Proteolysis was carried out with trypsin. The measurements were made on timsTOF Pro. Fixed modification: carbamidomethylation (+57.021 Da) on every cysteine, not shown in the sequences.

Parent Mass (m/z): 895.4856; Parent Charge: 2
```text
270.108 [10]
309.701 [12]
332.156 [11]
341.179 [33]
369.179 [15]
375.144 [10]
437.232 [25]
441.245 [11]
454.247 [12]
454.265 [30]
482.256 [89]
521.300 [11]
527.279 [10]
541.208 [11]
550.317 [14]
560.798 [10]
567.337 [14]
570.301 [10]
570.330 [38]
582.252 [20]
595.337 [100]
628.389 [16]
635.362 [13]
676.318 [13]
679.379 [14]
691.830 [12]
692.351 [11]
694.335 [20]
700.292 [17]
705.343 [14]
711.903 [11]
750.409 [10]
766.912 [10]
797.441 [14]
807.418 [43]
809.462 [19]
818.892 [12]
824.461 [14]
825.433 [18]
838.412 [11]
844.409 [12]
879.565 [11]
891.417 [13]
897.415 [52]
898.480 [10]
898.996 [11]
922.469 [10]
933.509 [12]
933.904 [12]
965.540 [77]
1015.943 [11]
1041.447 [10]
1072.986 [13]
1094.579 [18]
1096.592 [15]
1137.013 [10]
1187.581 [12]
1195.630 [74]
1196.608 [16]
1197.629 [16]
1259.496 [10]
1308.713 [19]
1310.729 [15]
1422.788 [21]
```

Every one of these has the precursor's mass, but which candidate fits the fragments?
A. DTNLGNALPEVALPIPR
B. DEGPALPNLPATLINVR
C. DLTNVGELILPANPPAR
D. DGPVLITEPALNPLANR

Choose D, DGPVLITEPALNPLANR. b and y ions matched: 0 for A, 0 for B, 0 for C and 11 for D.

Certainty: confident, 99%
Interpreted peaks: 270.108 (b3), 341.179 (a4), 369.179 (b4), 482.256 (b5), 570.330 (y5), 595.337 (b6), 797.441 (y7), 807.418 (b8-H2O), 809.462 (y15 2+), 825.433 (b8), 922.469 (b9), 965.540 (y9), 1094.579 (y10), 1195.630 (y11), 1308.713 (y12)